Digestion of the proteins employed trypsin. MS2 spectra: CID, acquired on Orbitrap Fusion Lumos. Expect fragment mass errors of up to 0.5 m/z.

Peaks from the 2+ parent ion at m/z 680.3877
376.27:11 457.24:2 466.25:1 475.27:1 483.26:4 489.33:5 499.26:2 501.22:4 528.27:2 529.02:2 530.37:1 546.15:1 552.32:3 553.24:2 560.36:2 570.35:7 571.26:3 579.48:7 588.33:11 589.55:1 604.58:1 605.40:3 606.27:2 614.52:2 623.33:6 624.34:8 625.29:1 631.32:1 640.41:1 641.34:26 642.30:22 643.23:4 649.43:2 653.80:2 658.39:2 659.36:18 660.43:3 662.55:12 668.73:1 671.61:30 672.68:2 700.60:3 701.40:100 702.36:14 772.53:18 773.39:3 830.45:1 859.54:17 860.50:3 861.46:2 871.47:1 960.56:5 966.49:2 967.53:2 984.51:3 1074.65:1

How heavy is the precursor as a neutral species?
Mass (neutral) 1358.761 Da, computed as (m/z − 1.00728) × 2.

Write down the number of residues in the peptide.
11 residues.

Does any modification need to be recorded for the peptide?
Yep: a TMT 6/10/11-plex tag on K11.

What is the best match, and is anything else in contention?
LATNTSAPDLK[TMT6plex]
Chance of being right: 99%

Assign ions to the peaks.
701.40 -> y4 | 671.61 -> precursor-H2O^2 | 641.34 -> b7-H2O | 772.53 -> y5 | 659.36 -> b7 | 859.54 -> y6 | 702.36 -> y4 13C | 588.33 -> b6 | 376.27 -> y1 | 570.35 -> b6-H2O | 489.33 -> y2 | 960.56 -> y7 | 483.26 -> b5-H2O | 501.22 -> b5 | 660.43 -> b7 13C | 984.51 -> b10 | 860.50 -> y6 13C | 773.39 -> y5 13C | 966.49 -> b10-H2O | 871.47 -> b9